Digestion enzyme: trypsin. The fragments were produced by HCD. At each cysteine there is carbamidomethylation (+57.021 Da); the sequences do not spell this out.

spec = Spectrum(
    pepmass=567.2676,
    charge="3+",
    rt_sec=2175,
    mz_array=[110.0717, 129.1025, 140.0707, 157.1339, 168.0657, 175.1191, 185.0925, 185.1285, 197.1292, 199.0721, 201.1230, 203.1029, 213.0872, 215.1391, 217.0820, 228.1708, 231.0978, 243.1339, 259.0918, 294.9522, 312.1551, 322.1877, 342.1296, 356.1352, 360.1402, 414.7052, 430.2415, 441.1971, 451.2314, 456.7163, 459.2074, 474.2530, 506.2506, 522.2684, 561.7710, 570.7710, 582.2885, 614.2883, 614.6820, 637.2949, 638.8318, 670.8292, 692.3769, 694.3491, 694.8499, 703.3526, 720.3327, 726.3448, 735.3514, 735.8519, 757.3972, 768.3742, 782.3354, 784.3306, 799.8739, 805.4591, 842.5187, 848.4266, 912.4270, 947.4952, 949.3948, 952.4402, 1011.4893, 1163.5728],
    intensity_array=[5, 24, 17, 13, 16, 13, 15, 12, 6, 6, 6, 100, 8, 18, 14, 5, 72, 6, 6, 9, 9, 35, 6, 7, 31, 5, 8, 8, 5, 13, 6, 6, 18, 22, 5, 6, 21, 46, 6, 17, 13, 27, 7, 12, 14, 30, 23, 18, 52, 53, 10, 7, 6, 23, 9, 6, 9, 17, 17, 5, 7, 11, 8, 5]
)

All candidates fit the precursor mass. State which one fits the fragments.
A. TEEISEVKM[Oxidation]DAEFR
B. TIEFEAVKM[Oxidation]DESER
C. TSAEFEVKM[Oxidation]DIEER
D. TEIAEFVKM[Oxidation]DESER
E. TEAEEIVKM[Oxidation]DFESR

Option A: TEEISEVKM[Oxidation]DAEFR. For the b and y ions, the match counts are 17 for A, 3 for B, 2 for C, 4 for D and 4 for E.

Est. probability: 0.99
Peak assignments: 203.1029 a2; 231.0978 b2; 735.8519 y12 2+ M+1; 735.3514 y12 2+; 614.2883 y10 2+; 322.1877 y2; 360.1402 b3; 703.3526 y12-CH4SO 2+; 670.8292 y11 2+; 720.3327 y6-CH4SO; 784.3306 y6; 522.2684 y4; 582.2885 y10-CH4SO 2+; 215.1391 int EI-CO; 726.3448 y12-H2O 2+; 506.2506 y8 2+; 637.2949 y5; 912.4270 y7; 848.4266 y7-CH4SO; 217.0820 int SE; 638.8318 y11-CH4SO 2+; 456.7163 y7 2+; 175.1191 y1; 799.8739 y13 2+; 213.0872 b2-H2O; 1011.4893 y8; 342.1296 b3-H2O; 243.1339 int EI; 259.0918 int EE; 199.0721 int SE-H2O; 474.2530 y8-CH4SO 2+; 201.1230 int IS; 459.2074 int EEIS; 570.7710 y9 2+; 451.2314 y3; 947.4952 y8-CH4SO; 228.1708 int VK; 1163.5728 y10-CH4SO; 561.7710 y9-H2O 2+